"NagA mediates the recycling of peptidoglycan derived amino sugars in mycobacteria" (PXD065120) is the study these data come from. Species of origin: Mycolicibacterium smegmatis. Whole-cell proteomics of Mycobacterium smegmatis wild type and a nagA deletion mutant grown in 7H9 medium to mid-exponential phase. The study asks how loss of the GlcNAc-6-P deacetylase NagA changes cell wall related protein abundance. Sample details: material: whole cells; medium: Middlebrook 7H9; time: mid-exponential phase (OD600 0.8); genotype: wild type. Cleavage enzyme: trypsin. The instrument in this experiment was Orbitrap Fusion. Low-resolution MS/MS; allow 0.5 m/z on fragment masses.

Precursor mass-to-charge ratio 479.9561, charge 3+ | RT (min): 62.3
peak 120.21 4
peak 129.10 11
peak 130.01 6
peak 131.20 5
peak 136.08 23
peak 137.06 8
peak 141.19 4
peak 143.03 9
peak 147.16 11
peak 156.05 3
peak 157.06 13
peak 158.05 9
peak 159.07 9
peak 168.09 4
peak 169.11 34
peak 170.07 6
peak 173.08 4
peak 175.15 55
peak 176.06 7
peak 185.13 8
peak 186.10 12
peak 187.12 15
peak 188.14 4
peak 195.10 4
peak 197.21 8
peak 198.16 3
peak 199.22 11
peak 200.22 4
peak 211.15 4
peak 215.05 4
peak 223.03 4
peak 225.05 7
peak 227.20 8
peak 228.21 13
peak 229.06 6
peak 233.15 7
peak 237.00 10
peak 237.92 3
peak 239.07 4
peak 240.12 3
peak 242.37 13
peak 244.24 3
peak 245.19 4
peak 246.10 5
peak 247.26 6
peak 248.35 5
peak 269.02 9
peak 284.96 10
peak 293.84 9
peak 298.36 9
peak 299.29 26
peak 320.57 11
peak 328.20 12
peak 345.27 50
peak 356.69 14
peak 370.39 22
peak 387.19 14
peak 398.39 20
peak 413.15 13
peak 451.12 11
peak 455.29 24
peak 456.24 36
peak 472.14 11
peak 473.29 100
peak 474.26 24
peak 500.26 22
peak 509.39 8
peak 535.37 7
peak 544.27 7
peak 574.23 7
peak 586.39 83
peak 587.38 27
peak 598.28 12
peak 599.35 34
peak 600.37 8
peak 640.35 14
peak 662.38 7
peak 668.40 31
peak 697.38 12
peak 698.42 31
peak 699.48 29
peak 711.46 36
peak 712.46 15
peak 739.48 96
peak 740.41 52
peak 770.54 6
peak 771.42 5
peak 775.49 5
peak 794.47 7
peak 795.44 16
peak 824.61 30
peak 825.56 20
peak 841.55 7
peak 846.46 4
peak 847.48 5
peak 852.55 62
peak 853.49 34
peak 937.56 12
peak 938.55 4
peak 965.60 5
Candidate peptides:
* TERLPAALIQGLR (confidence 99%)
PTMs: none
Elemental formula: C63H112N20O18
Precursor mass error: +0.1 ppm
Matched intensity: 50%
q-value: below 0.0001
From protein: 6-phosphogluconate dehydrogenase, decarboxylating (gnd, A0QYE7)
Position in protein: 444-456
Neutral mass: 1436.846 Da
Order not fixed by the main ion series: T1-R3, G11-L12
Annotation: y4 at 473.29, b7 at 739.48, y5 at 586.39, b8 at 852.55, y1 at 175.15, b7 iso1 at 740.41, y3 at 345.27, y4-NH3 at 456.24, b8 iso1 at 853.49, b6 at 668.40, y5 iso1 at 587.38, b5 2+ at 299.29, y4-H2O at 455.29, y4 iso1 at 474.26, b7 2+ at 370.39, b4 at 500.26, b3 at 387.19, y3-NH3 at 328.20, y5 2+ at 293.84, y8 at 841.55, y7 at 770.54, b9 at 965.60